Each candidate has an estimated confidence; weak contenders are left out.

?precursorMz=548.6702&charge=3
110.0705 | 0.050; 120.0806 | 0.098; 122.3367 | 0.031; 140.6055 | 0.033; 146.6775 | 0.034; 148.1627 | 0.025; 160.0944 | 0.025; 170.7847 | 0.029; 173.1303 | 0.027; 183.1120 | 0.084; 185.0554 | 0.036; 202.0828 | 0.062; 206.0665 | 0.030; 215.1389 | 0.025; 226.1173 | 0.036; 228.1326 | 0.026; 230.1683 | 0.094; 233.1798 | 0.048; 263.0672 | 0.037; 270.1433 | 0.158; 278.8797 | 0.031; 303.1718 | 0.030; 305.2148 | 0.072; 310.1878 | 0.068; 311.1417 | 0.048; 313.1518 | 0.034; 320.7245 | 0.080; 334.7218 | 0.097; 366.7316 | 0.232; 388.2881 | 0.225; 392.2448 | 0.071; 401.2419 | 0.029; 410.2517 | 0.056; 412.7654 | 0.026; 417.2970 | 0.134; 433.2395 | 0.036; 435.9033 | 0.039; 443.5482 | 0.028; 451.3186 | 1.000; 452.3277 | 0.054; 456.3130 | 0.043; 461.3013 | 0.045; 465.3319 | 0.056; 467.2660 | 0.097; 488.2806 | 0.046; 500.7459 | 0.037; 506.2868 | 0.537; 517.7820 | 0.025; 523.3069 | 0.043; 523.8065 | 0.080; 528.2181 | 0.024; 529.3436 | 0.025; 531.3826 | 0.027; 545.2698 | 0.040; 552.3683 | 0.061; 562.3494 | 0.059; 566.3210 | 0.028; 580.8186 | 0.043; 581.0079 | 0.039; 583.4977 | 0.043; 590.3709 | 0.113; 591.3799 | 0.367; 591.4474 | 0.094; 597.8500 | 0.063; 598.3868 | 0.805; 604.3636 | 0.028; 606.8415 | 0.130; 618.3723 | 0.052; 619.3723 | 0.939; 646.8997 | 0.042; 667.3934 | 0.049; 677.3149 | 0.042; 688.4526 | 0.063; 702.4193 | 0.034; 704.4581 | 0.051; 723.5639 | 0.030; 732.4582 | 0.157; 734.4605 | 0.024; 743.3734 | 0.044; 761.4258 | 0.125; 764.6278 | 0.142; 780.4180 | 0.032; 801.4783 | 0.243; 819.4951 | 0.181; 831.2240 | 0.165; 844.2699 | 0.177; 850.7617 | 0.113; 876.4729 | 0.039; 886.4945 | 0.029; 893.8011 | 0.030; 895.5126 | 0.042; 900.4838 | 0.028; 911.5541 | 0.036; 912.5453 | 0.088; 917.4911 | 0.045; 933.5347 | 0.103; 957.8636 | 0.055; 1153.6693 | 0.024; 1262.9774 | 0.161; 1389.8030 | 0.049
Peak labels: {"y1": 451.3186, "y2": 598.3868, "y5": 912.5453, "b1": 392.2448, "b2": 506.2868, "b3": 619.3723, "b4": 732.4582, "b5": 819.4951, "b6": 933.5347, "y5-17": 895.5126, "y8-17^2+": 618.3723, "b2-18": 488.2806, "b5-18": 801.4783, "a3": 591.3799, "a4": 704.4581, "internal-SN": 202.0828, "internal-NI": 228.1326, "imm(F)": 120.0806, "tag ion": 305.2148}
Best candidate: [TMTpro]-SNIISNLFK[TMTpro] (near certain)
Formula: C63[13C]14H128N14[15N]4O20; Theoretical neutral mass: 1642.9903 Da; Explained intensity: 50%; Cleavages seen: 8 of 8; Protein's organism: Homo sapiens; Neutral mass: 1642.989 Da; Stretches of unproven order: none

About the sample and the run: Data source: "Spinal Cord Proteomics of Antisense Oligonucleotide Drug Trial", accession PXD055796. Sample organism: Homo sapiens. The sample: run type: fraction series; material: spinal cord tissue; extract: high-pH reversed-phase peptide fraction; fraction: 43. Digest: trypsin. Spectra from Orbitrap Astral, fragmentation method HCD.